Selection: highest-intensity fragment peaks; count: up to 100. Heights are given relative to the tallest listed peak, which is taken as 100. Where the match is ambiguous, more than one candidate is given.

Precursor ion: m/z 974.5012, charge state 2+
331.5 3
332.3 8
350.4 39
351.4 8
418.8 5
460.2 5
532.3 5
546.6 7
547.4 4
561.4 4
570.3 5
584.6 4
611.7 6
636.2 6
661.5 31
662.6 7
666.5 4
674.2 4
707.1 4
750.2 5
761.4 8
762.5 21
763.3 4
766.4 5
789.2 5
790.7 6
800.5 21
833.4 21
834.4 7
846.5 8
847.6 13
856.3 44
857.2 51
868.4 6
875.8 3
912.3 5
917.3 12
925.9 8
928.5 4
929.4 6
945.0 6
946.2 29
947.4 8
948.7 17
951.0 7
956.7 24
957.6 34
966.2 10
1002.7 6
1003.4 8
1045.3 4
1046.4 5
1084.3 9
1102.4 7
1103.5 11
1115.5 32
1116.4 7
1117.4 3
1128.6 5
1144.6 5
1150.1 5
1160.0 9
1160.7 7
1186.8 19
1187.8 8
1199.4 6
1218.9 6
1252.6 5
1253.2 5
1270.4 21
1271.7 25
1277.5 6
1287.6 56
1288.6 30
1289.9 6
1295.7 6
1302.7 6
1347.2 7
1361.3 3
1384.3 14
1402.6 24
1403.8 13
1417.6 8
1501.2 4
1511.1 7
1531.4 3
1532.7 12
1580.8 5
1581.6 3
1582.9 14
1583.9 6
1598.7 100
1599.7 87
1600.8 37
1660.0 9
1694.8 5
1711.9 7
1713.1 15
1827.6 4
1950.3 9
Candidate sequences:
* VHLPVDQGGVLATEN[Deamidated]QNR: possible, 40%
* VHLPVDQGGVLATENQ[Deamidated]NR: unlikely, 35%
* VHLPVDQGGVLATENQN[Deamidated]R: unlikely, 5%
The fragments leave the site open.
Peak identities under the best match: 532.3: y4, 762.5: y6, 833.4: y7, 946.2: y8, 1287.6: y12, 1402.6: y13, 1598.7: y15, 1711.9: y16, 856.3: y16^2+, 350.4: b3, 789.2: b7, 846.5: b8, 1002.7: b10, 1115.5: b11, 1186.8: b12, 1660.0: b16, 928.5: y8-H2O, 929.4: y8-NH3, 1580.8: y15-H2O, 1694.8: y16-NH3, 847.6: y16-H2O^2+, 332.3: b3-H2O, 761.4: a7, 661.5: b6 or y5, 351.4: b3 13C, 763.3: y6 13C, 834.4: y7 13C, 1116.4: b11 13C, 1187.8: b12 13C, 1288.6: y12 13C, 1403.8: y13 13C, 1581.6: y15-H2O 13C, 1599.7: y15 13C

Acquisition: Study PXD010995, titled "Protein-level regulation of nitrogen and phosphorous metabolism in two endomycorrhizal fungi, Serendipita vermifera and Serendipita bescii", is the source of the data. The material is from Serendipita vermifera MAFF 305830. Experimental condition: method: 2D LC-MS/MS, LTQ Orbitrap. Proteins were proteolysed with trypsin. Low-resolution MS/MS; allow 0.5 m/z on fragment masses.